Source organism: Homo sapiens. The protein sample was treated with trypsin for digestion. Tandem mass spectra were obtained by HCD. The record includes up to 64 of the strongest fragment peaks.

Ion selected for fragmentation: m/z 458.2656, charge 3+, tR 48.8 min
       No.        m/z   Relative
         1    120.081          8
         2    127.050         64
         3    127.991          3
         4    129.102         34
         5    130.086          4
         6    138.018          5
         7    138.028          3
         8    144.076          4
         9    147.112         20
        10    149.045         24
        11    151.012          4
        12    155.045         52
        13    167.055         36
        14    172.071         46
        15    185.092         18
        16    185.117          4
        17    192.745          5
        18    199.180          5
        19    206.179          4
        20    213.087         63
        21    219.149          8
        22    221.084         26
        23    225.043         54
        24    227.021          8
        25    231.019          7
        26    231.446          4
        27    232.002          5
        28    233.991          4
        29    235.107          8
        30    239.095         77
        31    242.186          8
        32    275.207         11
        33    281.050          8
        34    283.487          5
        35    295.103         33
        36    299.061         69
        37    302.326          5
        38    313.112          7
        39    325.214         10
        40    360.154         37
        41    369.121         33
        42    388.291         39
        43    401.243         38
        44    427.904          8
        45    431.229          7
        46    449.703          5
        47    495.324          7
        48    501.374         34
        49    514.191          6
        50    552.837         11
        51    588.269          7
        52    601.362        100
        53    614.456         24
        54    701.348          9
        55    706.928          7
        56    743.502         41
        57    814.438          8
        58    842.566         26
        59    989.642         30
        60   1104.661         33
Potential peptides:
1. GNPDFVELLLKK - 99%
Mods: none; Molecular formula: C64H105N15O18; Backbone bonds with an ion: 10 of 11; Protein: Ankyrin repeat and SOCS box protein 17 (ASB17, Q8WXJ9); Residues: 106-117; Species: Homo sapiens
Fragment assignments: y1 = 147.11 | y2 = 275.21 | y3 = 388.29 | y4 = 501.37 | y5 = 614.46 | y6 = 743.50 | y7 = 842.57 | y8 = 989.64 | y8(2+) = 495.32 | y9 = 1104.66 | y9(2+) = 552.84 | y10(2+) = 601.36 | y10(3+) = 401.24 | b2 = 172.07 | y1-H2O = 129.10 | y1-NH3 = 130.09 | b2-NH3 = 155.05 | b5-NH3 = 514.19 | a2 = 144.08 | int. PDF = 360.15 | int. PDFVEL = 701.35 | Imm-F = 120.08